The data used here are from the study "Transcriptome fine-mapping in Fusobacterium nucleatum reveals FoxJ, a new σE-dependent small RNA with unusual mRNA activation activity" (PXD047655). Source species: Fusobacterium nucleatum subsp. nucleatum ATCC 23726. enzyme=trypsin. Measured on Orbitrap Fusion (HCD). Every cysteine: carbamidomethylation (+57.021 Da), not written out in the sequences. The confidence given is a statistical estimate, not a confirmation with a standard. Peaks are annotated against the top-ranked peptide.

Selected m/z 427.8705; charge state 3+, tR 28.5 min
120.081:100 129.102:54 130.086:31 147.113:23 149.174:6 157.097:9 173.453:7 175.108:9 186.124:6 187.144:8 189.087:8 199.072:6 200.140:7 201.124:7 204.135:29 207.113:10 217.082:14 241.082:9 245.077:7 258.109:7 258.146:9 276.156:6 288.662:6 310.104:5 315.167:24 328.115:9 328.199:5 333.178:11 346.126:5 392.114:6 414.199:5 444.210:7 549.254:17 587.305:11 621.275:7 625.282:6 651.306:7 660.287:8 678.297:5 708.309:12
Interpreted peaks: 147.11 y(1), 204.14 y(2), 333.18 y(3), 549.25 y(5), 678.30 y(6), 200.14 b(2), 328.20 b(3), 129.10 y(1)-H2O, 130.09 y(1)-NH3, 186.12 y(2)-H2O, 315.17 y(3)-H2O, 444.21 y(4)-H2O, 660.29 y(6)-H2O, 189.09 int(ES-CO), 199.07 int(ES-H2O), 217.08 int(ES), 258.11 int(QE), 328.12 int(ESE-H2O), 346.13 int(ESE), 120.08 imm. F
Matches:
#1 AKQEFESEEGK (confidence 99%)
Modified residues: none; Elemental formula: C54H84N14O22; Intensity explained: 71%; Bond coverage: 7 of 10; Source protein: Nitroreductase family protein (HMPREF0397_0536, D5RBF1); Protein positions: 123-133; Species: Fusobacterium nucleatum; Stretches of unproven order: A1-K2, E4-F5, S7-E8